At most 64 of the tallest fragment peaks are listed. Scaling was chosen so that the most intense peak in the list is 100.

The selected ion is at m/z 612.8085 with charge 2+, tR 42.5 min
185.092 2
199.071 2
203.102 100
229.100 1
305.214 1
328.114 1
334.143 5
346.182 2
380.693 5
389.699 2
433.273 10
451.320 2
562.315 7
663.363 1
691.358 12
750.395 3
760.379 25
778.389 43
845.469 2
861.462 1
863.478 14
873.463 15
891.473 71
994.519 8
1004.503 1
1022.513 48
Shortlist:
#1 (tmtpro)-QEESLMPS (0.99)
Mods: a TMTpro tag on the N-terminus; Formula: C45[13C]7H86N10[15N]2O19S; Error: -0.3 ppm; Explained intensity: 96%; Bond coverage: 6 of 7; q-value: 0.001; Source protein: EH domain-containing protein 1 (Ehd1, Q9WVK4); Position in protein: 399-406; Observed mass: 1223.602 Da
Ions assigned: 203.102 y2 | 891.473 b5 | 1022.513 b6 | 778.389 b4 | 760.379 b4-H2O | 873.463 b5-H2O | 863.478 a5 | 691.358 b3 | 433.273 b1 | 994.519 a6 | 562.315 b2 | 334.143 y3 | 750.395 a4 | 185.092 y2-H2O | 305.214 whole tag | 663.363 a3 | 229.100 int(MP) | 1004.503 b6-H2O

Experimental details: The sample derives from Mus musculus. Recorded for this sample: extract: streptavidin-enriched biotinylated proteins; fraction: fraction 1. Peptides were generated by digestion with trypsin. Fragmentation: HCD.